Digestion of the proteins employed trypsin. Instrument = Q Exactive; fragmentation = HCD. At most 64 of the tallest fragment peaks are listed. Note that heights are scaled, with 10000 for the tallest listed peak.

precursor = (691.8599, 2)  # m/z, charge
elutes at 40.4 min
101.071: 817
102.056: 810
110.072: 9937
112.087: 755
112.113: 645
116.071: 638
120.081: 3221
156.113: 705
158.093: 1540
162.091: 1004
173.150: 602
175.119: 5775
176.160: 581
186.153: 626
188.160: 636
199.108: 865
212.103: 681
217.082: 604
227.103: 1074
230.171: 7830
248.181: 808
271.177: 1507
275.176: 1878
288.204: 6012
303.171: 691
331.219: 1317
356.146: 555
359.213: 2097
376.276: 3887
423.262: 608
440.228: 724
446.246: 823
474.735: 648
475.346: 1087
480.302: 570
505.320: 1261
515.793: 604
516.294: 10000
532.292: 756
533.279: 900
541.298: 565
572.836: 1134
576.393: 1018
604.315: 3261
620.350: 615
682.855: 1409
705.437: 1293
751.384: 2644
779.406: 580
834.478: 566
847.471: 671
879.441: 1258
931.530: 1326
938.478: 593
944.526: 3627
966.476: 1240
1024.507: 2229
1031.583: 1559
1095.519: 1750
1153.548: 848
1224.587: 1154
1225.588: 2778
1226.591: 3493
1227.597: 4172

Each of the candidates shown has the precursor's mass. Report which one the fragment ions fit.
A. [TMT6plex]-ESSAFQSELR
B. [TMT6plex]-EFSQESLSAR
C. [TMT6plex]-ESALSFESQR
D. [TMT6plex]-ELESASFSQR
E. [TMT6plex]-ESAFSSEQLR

Answer: A

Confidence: confident
Peaks accounted for: 175.12 -> y1, 288.20 -> y2, 779.41 -> y6, 1024.51 -> y9, 359.21 -> b1, 446.25 -> b2, 533.28 -> b3, 604.32 -> b4, 751.38 -> b5, 879.44 -> b6, 966.48 -> b7, 1095.52 -> b8, 158.09 -> y1-NH3, 271.18 -> y2-NH3, 331.22 -> a1, 938.48 -> a7, 682.86 -> precursor-H2O 2+, 101.07 -> Q immonium, 102.06 -> E immonium, 112.09 -> R-NH3 immonium, 120.08 -> F immonium, 230.17 -> whole tag